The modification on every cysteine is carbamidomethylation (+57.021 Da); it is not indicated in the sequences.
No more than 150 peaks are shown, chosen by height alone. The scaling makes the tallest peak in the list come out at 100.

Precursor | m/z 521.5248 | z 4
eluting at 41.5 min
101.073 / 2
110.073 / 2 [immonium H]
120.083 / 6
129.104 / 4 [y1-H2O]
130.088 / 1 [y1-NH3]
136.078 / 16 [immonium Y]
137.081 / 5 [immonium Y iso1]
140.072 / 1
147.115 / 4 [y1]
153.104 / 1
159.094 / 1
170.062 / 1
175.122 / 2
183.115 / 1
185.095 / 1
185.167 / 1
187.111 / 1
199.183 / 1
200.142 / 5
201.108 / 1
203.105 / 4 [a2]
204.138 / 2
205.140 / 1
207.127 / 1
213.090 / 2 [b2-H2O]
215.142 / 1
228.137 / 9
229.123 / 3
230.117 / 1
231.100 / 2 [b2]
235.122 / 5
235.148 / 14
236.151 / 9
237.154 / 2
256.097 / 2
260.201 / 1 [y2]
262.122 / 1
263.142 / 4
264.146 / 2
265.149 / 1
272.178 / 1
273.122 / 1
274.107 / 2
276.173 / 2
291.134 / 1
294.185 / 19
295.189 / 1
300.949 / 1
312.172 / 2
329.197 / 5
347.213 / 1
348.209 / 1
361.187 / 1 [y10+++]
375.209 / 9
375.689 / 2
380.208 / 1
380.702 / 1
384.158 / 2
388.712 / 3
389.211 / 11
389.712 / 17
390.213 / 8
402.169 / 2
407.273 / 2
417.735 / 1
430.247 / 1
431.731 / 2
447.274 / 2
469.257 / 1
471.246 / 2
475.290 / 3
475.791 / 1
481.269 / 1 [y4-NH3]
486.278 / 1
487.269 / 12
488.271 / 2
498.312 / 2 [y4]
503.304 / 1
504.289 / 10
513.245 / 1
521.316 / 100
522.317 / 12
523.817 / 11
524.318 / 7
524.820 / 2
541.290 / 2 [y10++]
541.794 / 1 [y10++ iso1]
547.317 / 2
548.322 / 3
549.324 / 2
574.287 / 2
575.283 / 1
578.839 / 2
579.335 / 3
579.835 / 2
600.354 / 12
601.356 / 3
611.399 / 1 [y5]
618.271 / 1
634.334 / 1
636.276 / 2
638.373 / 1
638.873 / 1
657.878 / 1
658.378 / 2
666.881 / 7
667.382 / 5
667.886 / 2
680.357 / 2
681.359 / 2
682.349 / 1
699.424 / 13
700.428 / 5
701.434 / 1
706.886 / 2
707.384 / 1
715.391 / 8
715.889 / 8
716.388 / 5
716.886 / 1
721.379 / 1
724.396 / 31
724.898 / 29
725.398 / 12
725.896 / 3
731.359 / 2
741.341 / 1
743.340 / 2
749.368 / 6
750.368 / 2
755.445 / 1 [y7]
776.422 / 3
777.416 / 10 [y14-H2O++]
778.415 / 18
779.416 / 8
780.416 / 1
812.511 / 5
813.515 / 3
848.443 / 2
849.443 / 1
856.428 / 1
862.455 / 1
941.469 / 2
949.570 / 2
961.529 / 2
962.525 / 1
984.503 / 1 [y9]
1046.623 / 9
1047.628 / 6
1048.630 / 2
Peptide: TESGHYIITPDNGSLTHIK (confidence 90%)
Mods: none
Molecular formula: C91H143N25O31
Theoretical neutral mass: 2082.0382 Da
Error: +15.3 ppm
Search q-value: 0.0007

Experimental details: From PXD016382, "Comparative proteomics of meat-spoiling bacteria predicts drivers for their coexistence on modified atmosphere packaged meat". The sample: material: bacterial cells; medium: meat simulation medium; time: exponential growth phase. The proteins were cleaved with trypsin. Recorded with HCD fragmentation (instrument: Q Exactive HF-X).